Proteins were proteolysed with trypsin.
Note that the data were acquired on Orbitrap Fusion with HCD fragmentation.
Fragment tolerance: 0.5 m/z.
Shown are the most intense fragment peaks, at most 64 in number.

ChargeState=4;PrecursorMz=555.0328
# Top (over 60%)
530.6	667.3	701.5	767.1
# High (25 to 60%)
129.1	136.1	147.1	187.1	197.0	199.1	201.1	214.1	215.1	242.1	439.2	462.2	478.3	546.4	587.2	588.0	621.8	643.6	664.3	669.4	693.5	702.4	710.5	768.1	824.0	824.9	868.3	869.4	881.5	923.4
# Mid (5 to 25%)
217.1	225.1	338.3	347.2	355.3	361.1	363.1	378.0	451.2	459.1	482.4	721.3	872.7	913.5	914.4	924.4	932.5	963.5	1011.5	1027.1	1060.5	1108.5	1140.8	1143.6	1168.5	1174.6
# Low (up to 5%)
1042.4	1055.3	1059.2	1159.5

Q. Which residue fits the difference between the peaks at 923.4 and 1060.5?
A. That is a gap of 137.1, so it matches histidine (H) (residue mass 137.1).

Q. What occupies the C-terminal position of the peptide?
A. It is lysine (K).

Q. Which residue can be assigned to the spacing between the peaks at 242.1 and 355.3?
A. Here the gap is 113.2, a match for leucine or isoleucine (L/I) with its residue mass of 113.1.

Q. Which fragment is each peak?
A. 147.1 is y1; 478.3 is y4; 721.3 is y6; 361.1 is y6++; 923.4 is y8; 1060.5 is y9; 530.6 is y9++; 587.2 is y10++; 643.6 is y11++; 701.5 is y12++; 767.1 is y13++; 824.0 is y14++; 881.5 is y15++; 621.8 is y16+++; 242.1 is b2; 355.3 is b3; 129.1 is y1-H2O; 1042.4 is y9-H2O; 225.1 is b2-NH3; 338.3 is b3-NH3; 439.2 is b4-NH3; 667.3 is b6-H2O; 913.5 is b8-H2O; 914.4 is b8-NH3; 1027.1 is b18-H2O++; 214.1 is a2; 872.7 is y15-H2O++ or y15-NH3++; 924.4 is y8 isotope

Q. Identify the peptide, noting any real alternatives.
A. QLLTDNMDILHAMKDALM(+15.99)K
Estimated probability: 0.99

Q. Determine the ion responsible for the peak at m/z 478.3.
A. The ion y4 accounts for m/z 478.3: the last 4 residues (ALMK), charge 1+.

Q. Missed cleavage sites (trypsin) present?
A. 1, namely after K14.

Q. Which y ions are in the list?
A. y1, y4, y6, y8, y9, y10, y11, y12, y13, y14, y15 and y16.